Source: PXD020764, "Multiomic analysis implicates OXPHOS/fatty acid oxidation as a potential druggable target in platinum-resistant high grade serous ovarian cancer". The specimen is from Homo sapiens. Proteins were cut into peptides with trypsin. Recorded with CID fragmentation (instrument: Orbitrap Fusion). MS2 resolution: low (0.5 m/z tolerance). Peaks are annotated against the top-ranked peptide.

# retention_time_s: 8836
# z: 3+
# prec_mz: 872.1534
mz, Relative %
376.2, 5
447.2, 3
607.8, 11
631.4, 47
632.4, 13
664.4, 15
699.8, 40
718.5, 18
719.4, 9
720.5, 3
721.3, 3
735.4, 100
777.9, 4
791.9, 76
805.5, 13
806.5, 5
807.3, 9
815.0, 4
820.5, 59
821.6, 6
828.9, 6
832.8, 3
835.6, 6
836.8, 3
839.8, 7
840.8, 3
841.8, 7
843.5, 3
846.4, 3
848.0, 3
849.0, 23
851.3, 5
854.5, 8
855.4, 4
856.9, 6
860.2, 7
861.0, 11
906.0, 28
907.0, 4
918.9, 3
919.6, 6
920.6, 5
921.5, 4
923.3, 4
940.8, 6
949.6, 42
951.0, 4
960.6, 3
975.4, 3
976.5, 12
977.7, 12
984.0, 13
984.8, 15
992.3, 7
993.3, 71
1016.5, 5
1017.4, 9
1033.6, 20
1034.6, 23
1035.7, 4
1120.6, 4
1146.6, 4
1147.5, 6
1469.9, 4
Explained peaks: 376.2 is y1+, 447.2 is y2+, 607.8 is b8++, 631.4 is y4+, 632.4 is y4+ isotope, 699.8 is b10++, 718.5 is y5+, 719.4 is y5+ isotope, 791.9 is b12++, 805.5 is y6+, 806.5 is y6+ isotope, 906.0 is b15++, 976.5 is y8+, 984.0 is b17-NH3++ or b17-H2O++, 1033.6 is y9+, 1146.6 is y10+
Peptide: [+229.1629]-MRYVASYLLAALGGNSSPSAK[+229.1629]
ID confidence: 0.99
Also possible: none close
Calculated monoisotopic mass: 2613.4354 Da | Matched intensity: 36% | Bond coverage: 10 of 20 | Protein: Large ribosomal subunit protein P2 (RPLP2, P05387) | Residues: 1-21 | Stretches of unproven order: M1-L8, L9-A10, G14-N15, P18-S19